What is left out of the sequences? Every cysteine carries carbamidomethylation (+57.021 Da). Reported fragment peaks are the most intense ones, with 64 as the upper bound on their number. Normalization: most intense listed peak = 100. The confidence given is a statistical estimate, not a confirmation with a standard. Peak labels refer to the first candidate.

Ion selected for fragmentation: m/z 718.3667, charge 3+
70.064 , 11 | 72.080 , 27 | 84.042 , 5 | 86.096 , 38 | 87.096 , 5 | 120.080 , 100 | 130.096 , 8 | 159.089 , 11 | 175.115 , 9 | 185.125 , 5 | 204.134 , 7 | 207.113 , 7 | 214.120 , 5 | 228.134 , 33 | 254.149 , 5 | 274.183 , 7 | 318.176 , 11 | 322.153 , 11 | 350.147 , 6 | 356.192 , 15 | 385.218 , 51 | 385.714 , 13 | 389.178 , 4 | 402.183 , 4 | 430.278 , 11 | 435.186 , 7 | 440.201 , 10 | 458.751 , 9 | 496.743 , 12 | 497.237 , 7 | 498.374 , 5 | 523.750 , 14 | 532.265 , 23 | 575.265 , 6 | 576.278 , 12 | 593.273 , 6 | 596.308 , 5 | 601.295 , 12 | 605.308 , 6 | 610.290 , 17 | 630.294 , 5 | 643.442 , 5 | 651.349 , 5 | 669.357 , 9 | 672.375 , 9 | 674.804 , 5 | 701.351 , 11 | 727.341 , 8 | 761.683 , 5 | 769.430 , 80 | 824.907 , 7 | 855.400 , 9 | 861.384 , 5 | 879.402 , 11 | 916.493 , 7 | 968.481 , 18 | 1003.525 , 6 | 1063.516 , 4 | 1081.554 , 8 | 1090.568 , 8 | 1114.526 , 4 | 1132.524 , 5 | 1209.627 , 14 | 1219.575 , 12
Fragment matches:
imm(F): 120.080
y8: 769.430
y8 2+: 385.218
imm(L/I): 86.096
imm(V): 72.080
b12-H2O: 1219.575
imm(P): 70.064
b8: 879.402
y4: 430.278
imm(W): 159.089
a2: 322.153
y9 2+: 458.751
y7: 672.375
y11: 1090.568
y2: 274.183
y9: 916.493
b5: 593.273
b5-H2O: 575.265
y10: 1003.525
b2: 350.147
b11-H2O: 1132.524
b8-H2O: 861.384
int SFPG: 389.178
b10: 1063.516
Best match: WYGSVSAQLASSFPGNAVGVR
Match probability: 0.99
Mods: none; Molecular formula: C97H145N27O29; Monoisotopic mass: 2152.0702 Da; Mass error: +3.8 ppm; Share of listed intensity explained: 54%; Cleavages seen: 10 of 20; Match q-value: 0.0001; From protein: Elongation factor 1-beta 1 (L484_022530, W9R533); Location: 57-77; Precursor neutral mass: 2152.078 Da; Residues the ladder does not order: W1-Y2, G3-V5, S6-Q8, L9-A10, G15-A17, V18-G19, V20-R21
Probable second peptide in the scan: VQQLLQDFFNGK, charge 2, m/z 718.88; its peaks: y2 204.134, b2 228.134, y3 318.176, b3 356.192, y6 727.341, y7 855.400, y8 968.481, y10 1209.627

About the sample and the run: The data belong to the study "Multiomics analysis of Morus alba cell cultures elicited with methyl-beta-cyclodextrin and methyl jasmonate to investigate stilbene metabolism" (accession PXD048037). Taxon: Morus alba. The sample: material: suspension culture cells; extract: total protein, phenol extraction, tryptic digest. The enzyme used for digestion was trypsin. Instrument: 6550 iFunnel Q-TOF LC/MS, CID.